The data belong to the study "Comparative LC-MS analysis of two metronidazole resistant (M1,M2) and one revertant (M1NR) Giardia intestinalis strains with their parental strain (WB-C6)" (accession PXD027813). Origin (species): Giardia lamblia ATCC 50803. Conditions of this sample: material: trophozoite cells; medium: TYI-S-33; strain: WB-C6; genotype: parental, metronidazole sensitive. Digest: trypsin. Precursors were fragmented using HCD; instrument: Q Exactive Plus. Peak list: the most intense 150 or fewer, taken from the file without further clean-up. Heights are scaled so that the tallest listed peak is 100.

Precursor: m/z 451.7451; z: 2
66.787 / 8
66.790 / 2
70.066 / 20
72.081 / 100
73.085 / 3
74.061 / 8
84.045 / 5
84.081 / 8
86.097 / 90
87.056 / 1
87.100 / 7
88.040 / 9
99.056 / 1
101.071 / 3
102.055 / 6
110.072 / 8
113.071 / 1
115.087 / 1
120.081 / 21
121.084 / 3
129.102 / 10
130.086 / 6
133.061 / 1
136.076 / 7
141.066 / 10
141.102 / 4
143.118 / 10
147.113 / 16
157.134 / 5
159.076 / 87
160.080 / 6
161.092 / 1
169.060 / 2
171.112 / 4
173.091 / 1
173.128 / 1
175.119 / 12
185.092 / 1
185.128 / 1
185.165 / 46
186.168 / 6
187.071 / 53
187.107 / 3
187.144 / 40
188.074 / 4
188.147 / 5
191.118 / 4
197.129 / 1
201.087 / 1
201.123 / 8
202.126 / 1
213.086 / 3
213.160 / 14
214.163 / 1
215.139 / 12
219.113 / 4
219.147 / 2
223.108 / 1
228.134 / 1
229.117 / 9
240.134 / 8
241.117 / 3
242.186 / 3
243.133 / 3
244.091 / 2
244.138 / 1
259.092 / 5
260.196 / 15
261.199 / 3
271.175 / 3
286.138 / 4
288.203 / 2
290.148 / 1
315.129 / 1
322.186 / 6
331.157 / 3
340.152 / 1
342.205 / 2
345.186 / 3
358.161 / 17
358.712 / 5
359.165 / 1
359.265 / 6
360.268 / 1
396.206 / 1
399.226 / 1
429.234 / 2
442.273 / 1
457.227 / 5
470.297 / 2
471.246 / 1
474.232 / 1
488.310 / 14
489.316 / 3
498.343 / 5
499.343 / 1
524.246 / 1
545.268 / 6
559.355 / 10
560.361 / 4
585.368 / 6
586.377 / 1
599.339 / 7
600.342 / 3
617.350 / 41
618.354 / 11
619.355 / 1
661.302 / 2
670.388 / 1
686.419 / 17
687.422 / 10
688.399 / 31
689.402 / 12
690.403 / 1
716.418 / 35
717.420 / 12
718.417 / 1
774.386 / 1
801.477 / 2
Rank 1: DAVEEVLK
How sure: almost certain
Alternatives: none found
PTMs: none
Formula: C39H67N9O15
Mass error: -0.0 ppm
Matched intensity: 66%
Bonds covered: 6 of 7
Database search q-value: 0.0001
Neutral mass: 901.476 Da
Order taken from the database: D1-A2
Explained peaks: Imm-V = 72.081, Imm-V isotope = 73.085, Imm-E-H2O = 84.045, Imm-K-NH3 = 84.081, Imm-L/I = 86.097, Imm-L/I isotope = 87.100, a1 = 88.040, Imm-E = 102.055, y1-H2O = 129.102, y1-NH3 = 130.086, internal-AV-CO = 143.118, y1 = 147.113, a2 = 159.076, a2 isotope = 160.080, b2-H2O = 169.060, internal-AV = 171.112, internal-VL-CO = 185.165, internal-VL-CO isotope = 186.168, b2 = 187.071, b2 isotope = 188.074, internal-VE-CO = 201.123, internal-VE-CO isotope = 202.126, internal-VL = 213.160, internal-VL isotope = 214.163, internal-VE = 229.117, y2-H2O = 242.186, internal-EE = 259.092, y2 = 260.196, y2 isotope = 261.199, b3 = 286.138, internal-VEE-H2O = 340.152, internal-VEE = 358.161, y6(2+) = 358.712, internal-VEE isotope = 359.165, y3 = 359.265, y3 isotope = 360.268, internal-VEEV = 457.227, y4-H2O = 470.297, internal-EEVL = 471.246, y4 = 488.310, y4 isotope = 489.316, y5-H2O = 599.339, y5-H2O isotope = 600.342, y5 = 617.350, y5 isotope = 618.354, y5 2nd isotope = 619.355, y6 = 716.418, y6 isotope = 717.420, y6 2nd isotope = 718.417